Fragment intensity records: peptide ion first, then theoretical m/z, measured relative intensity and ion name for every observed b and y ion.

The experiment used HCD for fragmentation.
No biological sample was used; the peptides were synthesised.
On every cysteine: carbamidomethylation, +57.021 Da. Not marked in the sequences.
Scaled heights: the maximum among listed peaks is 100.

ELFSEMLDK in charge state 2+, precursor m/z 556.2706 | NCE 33
mz 147.11; intensity 77; annotation y_1
mz 243.13; intensity 27; annotation b_2
mz 262.14; intensity 40; annotation y_2
mz 375.22; intensity 27; annotation y_3
mz 435.21; intensity 7; annotation y_7^2+
mz 506.26; intensity 35; annotation y_4
mz 635.31; intensity 40; annotation y_5
mz 722.34; intensity 100; annotation y_6
mz 869.41; intensity 74; annotation y_7

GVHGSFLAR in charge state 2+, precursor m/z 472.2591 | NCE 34
mz 157.10; intensity 2; annotation b_2
mz 175.12; intensity 17; annotation y_1
mz 246.16; intensity 2; annotation y_2
mz 294.16; intensity 10; annotation b_3
mz 351.18; intensity 1; annotation b_4
mz 359.24; intensity 2; annotation y_3
mz 385.20; intensity 10; annotation b_8^2+
mz 394.21; intensity 63; annotation y_7^2+
mz 438.21; intensity 2; annotation b_5
mz 443.75; intensity 1; annotation y_8^2+
mz 506.31; intensity 6; annotation y_4
mz 593.34; intensity 20; annotation y_5
mz 650.36; intensity 100; annotation y_6
mz 787.42; intensity 15; annotation y_7

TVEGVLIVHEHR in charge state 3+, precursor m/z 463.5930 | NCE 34
mz 175.12; intensity 30; annotation y_1
mz 201.12; intensity 32; annotation b_2
mz 289.64; intensity 18; annotation y_4^2+
mz 312.18; intensity 43; annotation y_2
mz 330.17; intensity 2; annotation b_3
mz 339.18; intensity 16; annotation y_5^2+
mz 395.72; intensity 9; annotation y_6^2+
mz 441.22; intensity 22; annotation y_3
mz 452.26; intensity 18; annotation y_7^2+
mz 501.80; intensity 3; annotation y_8^2+
mz 530.31; intensity 9; annotation y_9^2+
mz 539.30; intensity 1; annotation b_10^2+
mz 578.28; intensity 66; annotation y_4
mz 594.83; intensity 10; annotation y_10^2+
mz 677.35; intensity 100; annotation y_5
mz 790.43; intensity 56; annotation y_6
mz 903.52; intensity 37; annotation y_7
mz 1002.58; intensity 2; annotation y_8
mz 1059.61; intensity 3; annotation y_9

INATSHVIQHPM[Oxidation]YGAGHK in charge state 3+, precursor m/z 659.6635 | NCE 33
mz 147.11; intensity 39; annotation y_1
mz 228.13; intensity 100; annotation b_2
mz 284.17; intensity 13; annotation y_2
mz 299.17; intensity 43; annotation b_3
mz 341.19; intensity 9; annotation y_3
mz 438.71; intensity 66; annotation y_8^2+
mz 469.25; intensity 11; annotation y_5
mz 507.23; intensity 10; annotation y_9^2+
mz 627.81; intensity 14; annotation y_11^2+
mz 632.32; intensity 28; annotation y_6
mz 677.34; intensity 23; annotation y_12^2+
mz 723.38; intensity 36; annotation b_7
mz 745.87; intensity 40; annotation y_13^2+
mz 779.35; intensity 9; annotation y_7
mz 789.39; intensity 33; annotation y_14^2+
mz 836.46; intensity 20; annotation b_8
mz 839.91; intensity 23; annotation y_15^2+
mz 875.43; intensity 53; annotation y_16^2+
mz 876.40; intensity 89; annotation y_8
mz 932.45; intensity 17; annotation y_17^2+
mz 964.52; intensity 45; annotation b_9
mz 1013.46; intensity 12; annotation y_9
mz 1101.58; intensity 19; annotation b_10
mz 1254.60; intensity 29; annotation y_11

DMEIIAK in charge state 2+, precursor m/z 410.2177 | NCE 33
mz 147.11; intensity 87; annotation y_1
mz 218.15; intensity 100; annotation y_2
mz 247.07; intensity 19; annotation b_2
mz 331.23; intensity 43; annotation y_3
mz 376.12; intensity 15; annotation b_3
mz 444.32; intensity 24; annotation y_4
mz 573.36; intensity 40; annotation y_5

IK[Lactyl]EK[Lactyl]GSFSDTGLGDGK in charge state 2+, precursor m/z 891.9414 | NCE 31
mz 147.11; intensity 100; annotation y_1
mz 204.13; intensity 31; annotation y_2
mz 314.21; intensity 81; annotation b_2
mz 319.16; intensity 3; annotation y_3
mz 376.18; intensity 22; annotation y_4
mz 443.25; intensity 43; annotation b_3
mz 489.27; intensity 6; annotation y_5
mz 546.29; intensity 31; annotation y_6
mz 619.30; intensity 5; annotation b_10^2+
mz 643.37; intensity 11; annotation b_4
mz 647.34; intensity 41; annotation y_7
mz 647.81; intensity 5; annotation b_11^2+
mz 700.39; intensity 3; annotation b_5
mz 732.86; intensity 5; annotation b_13^2+
mz 735.34; intensity 1; annotation y_14^2+
mz 762.36; intensity 16; annotation y_8
mz 835.40; intensity 9; annotation y_15^2+
mz 849.39; intensity 42; annotation y_9
mz 1083.50; intensity 16; annotation y_11
mz 1136.55; intensity 2; annotation b_9
mz 1140.52; intensity 28; annotation y_12
mz 1237.59; intensity 1; annotation b_10
mz 1294.62; intensity 8; annotation b_11
mz 1469.68; intensity 20; annotation y_14

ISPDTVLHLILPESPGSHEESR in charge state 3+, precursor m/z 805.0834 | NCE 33
mz 175.12; intensity 11; annotation y_1
mz 201.12; intensity 20; annotation b_2
mz 262.15; intensity 19; annotation y_2
mz 298.18; intensity 6; annotation b_3
mz 329.15; intensity 7; annotation y_5^2+
mz 372.67; intensity 6; annotation y_6^2+
mz 391.19; intensity 8; annotation y_3
mz 401.18; intensity 6; annotation y_7^2+
mz 413.20; intensity 8; annotation b_4
mz 432.23; intensity 7; annotation b_8^2+
mz 449.70; intensity 78; annotation y_8^2+
mz 488.78; intensity 4; annotation b_9^2+
mz 493.22; intensity 36; annotation y_9^2+
mz 520.24; intensity 14; annotation y_4
mz 606.27; intensity 41; annotation y_11^2+
mz 613.32; intensity 8; annotation b_6
mz 657.30; intensity 11; annotation y_5
mz 662.81; intensity 9; annotation y_12^2+
mz 726.40; intensity 3; annotation b_7
mz 744.33; intensity 8; annotation y_6
mz 758.42; intensity 3; annotation b_14^2+
mz 801.35; intensity 25; annotation y_7
mz 835.46; intensity 4; annotation b_16^2+
mz 844.42; intensity 8; annotation y_15^2+
mz 863.46; intensity 18; annotation b_8
mz 898.40; intensity 76; annotation y_8
mz 950.50; intensity 6; annotation y_17^2+
mz 976.55; intensity 29; annotation b_9
mz 985.43; intensity 34; annotation y_9
mz 1058.54; intensity 2; annotation y_19^2+
mz 1089.63; intensity 24; annotation b_10
mz 1107.06; intensity 13; annotation y_20^2+
mz 1150.58; intensity 13; annotation y_21^2+
mz 1202.71; intensity 15; annotation b_11
mz 1211.53; intensity 100; annotation y_11
mz 1324.61; intensity 26; annotation y_12
mz 1437.70; intensity 22; annotation y_13
mz 1550.78; intensity 10; annotation y_14
mz 1687.84; intensity 5; annotation y_15

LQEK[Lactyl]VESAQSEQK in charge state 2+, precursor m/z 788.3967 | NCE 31
mz 147.11; intensity 8; annotation y_1
mz 242.15; intensity 93; annotation b_2
mz 275.17; intensity 17; annotation y_2
mz 371.19; intensity 35; annotation b_3
mz 404.21; intensity 10; annotation y_3
mz 443.73; intensity 1; annotation b_7^2+
mz 491.25; intensity 39; annotation y_4
mz 503.25; intensity 1; annotation y_9^2+
mz 571.31; intensity 23; annotation b_4
mz 603.30; intensity 7; annotation y_10^2+
mz 619.30; intensity 16; annotation y_5
mz 667.83; intensity 2; annotation y_11^2+
mz 670.38; intensity 5; annotation b_5
mz 690.34; intensity 17; annotation y_6
mz 731.85; intensity 4; annotation y_12^2+
mz 777.37; intensity 58; annotation y_7
mz 799.42; intensity 1; annotation b_6
mz 886.45; intensity 1; annotation b_7
mz 906.42; intensity 100; annotation y_8
mz 957.49; intensity 1; annotation b_8
mz 1005.48; intensity 95; annotation y_9
mz 1085.55; intensity 2; annotation b_9
mz 1172.58; intensity 1; annotation b_10
mz 1205.60; intensity 25; annotation y_10
mz 1334.64; intensity 54; annotation y_11
mz 1462.70; intensity 1; annotation y_12

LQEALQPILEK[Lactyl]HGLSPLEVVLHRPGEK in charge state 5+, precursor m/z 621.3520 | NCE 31
mz 147.11; intensity 8; annotation y_1
mz 242.15; intensity 36; annotation b_2
mz 276.16; intensity 1; annotation y_2
mz 333.18; intensity 3; annotation y_3
mz 362.20; intensity 6; annotation y_6^2+
mz 371.19; intensity 16; annotation b_3
mz 418.74; intensity 9; annotation y_7^2+
mz 430.23; intensity 13; annotation y_4
mz 442.23; intensity 74; annotation b_4
mz 458.60; intensity 8; annotation y_12^3+
mz 468.27; intensity 6; annotation y_8^2+
mz 517.81; intensity 8; annotation y_9^2+
mz 548.31; intensity 2; annotation b_14^3+
mz 555.31; intensity 39; annotation b_5
mz 577.32; intensity 9; annotation b_15^3+
mz 582.33; intensity 7; annotation y_10^2+
mz 586.33; intensity 14; annotation y_5
mz 638.87; intensity 2; annotation y_11^2+
mz 656.71; intensity 4; annotation y_17^3+
mz 668.38; intensity 2; annotation b_11^2+
mz 683.37; intensity 14; annotation b_6
mz 687.40; intensity 21; annotation y_12^2+
mz 690.38; intensity 1; annotation b_18^3+
mz 699.72; intensity 2; annotation y_18^3+
mz 723.39; intensity 23; annotation y_6
mz 730.91; intensity 17; annotation y_13^2+
mz 737.41; intensity 59; annotation y_19^3+
mz 765.42; intensity 4; annotation b_13^2+
mz 775.11; intensity 3; annotation y_20^3+
mz 787.46; intensity 2; annotation y_14^2+
mz 807.46; intensity 100; annotation y_21^3+
mz 815.97; intensity 17; annotation y_15^2+
mz 836.47; intensity 17; annotation y_7
mz 884.50; intensity 16; annotation y_16^2+
mz 914.00; intensity 4; annotation b_16^2+
mz 935.54; intensity 12; annotation y_8
mz 984.55; intensity 11; annotation y_17^2+
mz 1049.08; intensity 5; annotation y_18^2+
mz 1105.62; intensity 5; annotation y_19^2+
mz 1163.65; intensity 1; annotation y_10
mz 1373.79; intensity 4; annotation y_12

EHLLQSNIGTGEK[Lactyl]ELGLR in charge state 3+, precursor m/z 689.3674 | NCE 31
mz 175.12; intensity 100; annotation y_1
mz 267.11; intensity 22; annotation b_2
mz 288.20; intensity 6; annotation y_2
mz 294.18; intensity 1; annotation y_5^2+
mz 345.22; intensity 36; annotation y_3
mz 380.19; intensity 25; annotation b_3
mz 458.31; intensity 15; annotation y_4
mz 458.76; intensity 1; annotation y_7^2+
mz 468.25; intensity 10; annotation b_8^2+
mz 487.27; intensity 7; annotation y_8^2+
mz 493.28; intensity 28; annotation b_4
mz 496.76; intensity 1; annotation b_9^2+
mz 537.79; intensity 8; annotation y_9^2+
mz 547.29; intensity 2; annotation b_10^2+
mz 566.30; intensity 5; annotation y_10^2+
mz 587.35; intensity 19; annotation y_5
mz 621.34; intensity 7; annotation b_5
mz 622.85; intensity 8; annotation y_11^2+
mz 640.32; intensity 6; annotation b_12^2+
mz 679.87; intensity 2; annotation y_12^2+
mz 708.37; intensity 6; annotation b_6
mz 723.38; intensity 4; annotation y_13^2+
mz 787.41; intensity 1; annotation y_14^2+
mz 787.47; intensity 26; annotation y_6
mz 804.90; intensity 7; annotation b_14^2+
mz 889.95; intensity 1; annotation b_16^2+
mz 916.51; intensity 13; annotation y_7
mz 935.49; intensity 6; annotation b_8
mz 973.53; intensity 26; annotation y_8
mz 992.52; intensity 4; annotation b_9
mz 1074.58; intensity 9; annotation y_9
mz 1131.60; intensity 45; annotation y_10
mz 1150.59; intensity 53; annotation b_11
mz 1244.68; intensity 1; annotation y_11
mz 1279.63; intensity 1; annotation b_12

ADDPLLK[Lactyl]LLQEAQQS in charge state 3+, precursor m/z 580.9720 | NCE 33
mz 106.05; intensity 28; annotation y_1
mz 187.07; intensity 37; annotation b_2
mz 234.11; intensity 33; annotation y_2
mz 302.10; intensity 34; annotation b_3
mz 362.17; intensity 7; annotation y_3
mz 399.15; intensity 45; annotation b_4
mz 413.22; intensity 15; annotation b_7^2+
mz 433.20; intensity 4; annotation y_4
mz 512.24; intensity 41; annotation b_5
mz 625.32; intensity 100; annotation b_6
mz 690.31; intensity 5; annotation y_6
mz 754.40; intensity 11; annotation b_13^2+
mz 803.39; intensity 3; annotation y_7
mz 825.44; intensity 94; annotation b_7
mz 938.52; intensity 55; annotation b_8
mz 1051.60; intensity 9; annotation b_9
mz 1179.66; intensity 3; annotation b_10